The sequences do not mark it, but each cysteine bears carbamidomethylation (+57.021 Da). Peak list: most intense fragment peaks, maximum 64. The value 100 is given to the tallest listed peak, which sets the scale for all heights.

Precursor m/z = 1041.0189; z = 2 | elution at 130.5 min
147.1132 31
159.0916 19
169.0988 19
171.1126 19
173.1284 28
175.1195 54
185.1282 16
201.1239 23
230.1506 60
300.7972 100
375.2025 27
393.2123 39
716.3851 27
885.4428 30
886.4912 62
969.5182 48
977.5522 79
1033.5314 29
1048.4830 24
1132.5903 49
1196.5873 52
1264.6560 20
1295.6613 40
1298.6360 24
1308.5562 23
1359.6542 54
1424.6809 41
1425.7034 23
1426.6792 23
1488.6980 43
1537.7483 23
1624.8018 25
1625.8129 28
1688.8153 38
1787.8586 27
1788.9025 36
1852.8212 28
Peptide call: TKYSLEYYM[Oxidation]GLAEELVR
Posterior probability: 99%
Theoretical neutral mass: 2080.0187 Da
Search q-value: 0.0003
Labelled peaks: 171.1126 int. GL, 173.1284 int. SL-CO, 175.1195 y1, 185.1282 int. LA, 201.1239 int. SL, 230.1506 b2, 375.2025 b3-H2O, 393.2123 b3, 716.3851 y6, 885.4428 b7, 886.4912 y8, 1033.5314 y9, 1048.4830 b8, 1132.5903 y10-CH4SO, 1196.5873 y10, 1295.6613 y11-CH4SO, 1359.6542 y11, 1488.6980 y12, 1688.8153 y14

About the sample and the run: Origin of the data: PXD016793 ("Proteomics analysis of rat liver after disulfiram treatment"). This one is from Rattus norvegicus. Recorded for this sample: strain: Sprague-Dawley; material: liver; treatment: none (standard diet alone); dose: 0 mg/kg body weight; medium: standard diet; time: 12 weeks. Protease for the digest: trypsin. Instrument and fragmentation method: Q Exactive, HCD.